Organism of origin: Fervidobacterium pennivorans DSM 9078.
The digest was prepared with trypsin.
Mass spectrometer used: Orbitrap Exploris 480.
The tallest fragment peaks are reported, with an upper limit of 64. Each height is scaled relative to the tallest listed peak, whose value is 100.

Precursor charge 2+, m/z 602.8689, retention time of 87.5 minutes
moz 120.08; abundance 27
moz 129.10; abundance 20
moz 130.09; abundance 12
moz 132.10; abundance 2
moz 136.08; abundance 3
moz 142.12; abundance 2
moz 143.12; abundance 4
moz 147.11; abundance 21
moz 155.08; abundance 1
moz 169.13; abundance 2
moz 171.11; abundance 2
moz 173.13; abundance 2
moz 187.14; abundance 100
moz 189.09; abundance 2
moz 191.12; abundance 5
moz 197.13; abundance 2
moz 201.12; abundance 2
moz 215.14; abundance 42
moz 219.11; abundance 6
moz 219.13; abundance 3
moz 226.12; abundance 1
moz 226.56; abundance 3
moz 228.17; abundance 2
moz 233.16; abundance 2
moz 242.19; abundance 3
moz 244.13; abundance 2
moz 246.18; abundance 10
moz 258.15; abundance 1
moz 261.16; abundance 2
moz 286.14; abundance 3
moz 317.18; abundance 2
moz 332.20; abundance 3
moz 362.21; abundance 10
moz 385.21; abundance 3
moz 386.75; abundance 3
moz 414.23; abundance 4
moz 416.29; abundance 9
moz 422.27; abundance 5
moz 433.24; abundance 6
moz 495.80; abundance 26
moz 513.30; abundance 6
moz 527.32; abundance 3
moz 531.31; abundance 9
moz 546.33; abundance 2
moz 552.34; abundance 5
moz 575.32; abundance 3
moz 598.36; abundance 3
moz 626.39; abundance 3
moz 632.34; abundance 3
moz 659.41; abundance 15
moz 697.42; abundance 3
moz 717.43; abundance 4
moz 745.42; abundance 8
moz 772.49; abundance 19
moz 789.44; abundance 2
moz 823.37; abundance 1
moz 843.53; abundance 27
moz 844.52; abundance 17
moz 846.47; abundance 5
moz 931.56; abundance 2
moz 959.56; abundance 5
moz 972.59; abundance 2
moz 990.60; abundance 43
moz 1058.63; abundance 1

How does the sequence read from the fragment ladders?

The precursor at m/z 602.8689 with charge 2+ has a neutral mass of 1203.723 Da.

We read the y series from the C-terminus, starting from water plus a proton (19.018):
y1 147.11: +128.09 = K
y2 246.18: +99.07 = V
y4 416.29: +170.11 = perhaps A + V, or G + L/I (order unknown)
y5 531.31: +115.02 = D
y6 659.41: +128.10 = K
y7 772.49: +113.08 = L/I
y8 843.53: +71.04 = A
y9 990.60: +147.07 = F
Final y -> MH+: 214.13 = perhaps L/I + T (order unknown)

Reading the b ions from the N-terminus, with a proton (1.007) as the start:
b2 215.14: +214.13 = perhaps L/I + T (order unknown)
b3 362.21: +147.07 = F
b4 433.24: +71.03 = A
b5 546.33: +113.09 = L/I
b7 789.44: +243.11 = perhaps D + K, or G + W (order unknown)
b8 846.47: +57.03 = G
b9 959.56: +113.09 = L/I
b10 1058.63: +99.07 = V
Last b ion to MH+ minus water: 128.09 = K

Putting the steps together: {214.13}FALKDGLVK. This is not a full sequence. Mass does not tell L from I, so L stands for either.

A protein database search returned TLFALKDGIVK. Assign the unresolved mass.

The gap of 214.13 is TL, calculated 214.132.
The peptide's calculated mass is 1203.723 Da.

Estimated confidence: 0.99
Annotation:
| m/z | ion |
|---|---|
| 120.08 | immonium F |
| 129.10 | y1-18 |
| 130.09 | y1-17 |
| 143.12 | internal GI-28 |
| 147.11 | y1 |
| 171.11 | internal GI |
| 187.14 | a2 |
| 191.12 | internal FA-28 |
| 197.13 | b2-18 |
| 215.14 | b2 |
| 219.11 | internal FA |
| 228.17 | y2-18 |
| 233.16 | internal LF-28 |
| 242.19 | internal LK |
| 244.13 | internal KD |
| 246.18 | y2 |
| 261.16 | internal LF |
| 286.14 | internal DGI |
| 332.20 | internal LFA |
| 362.21 | b3 |
| 385.21 | internal DGIV |
| 386.75 | y7^2 |
| 414.23 | internal LKDG |
| 416.29 | y4 |
| 422.27 | y8^2 |
| 433.24 | b4 |
| 495.80 | y9^2 |
| 513.30 | y5-18 |
| 531.31 | y5 |
| 546.33 | b5 |
| 552.34 | y10^2 |
| 659.41 | y6 |
| 772.49 | y7 |
| 789.44 | b7 |
| 843.53 | y8 |
| 846.47 | b8 |
| 931.56 | a9 |
| 959.56 | b9 |
| 972.59 | y9-18 |
| 990.60 | y9 |
| 1058.63 | b10 |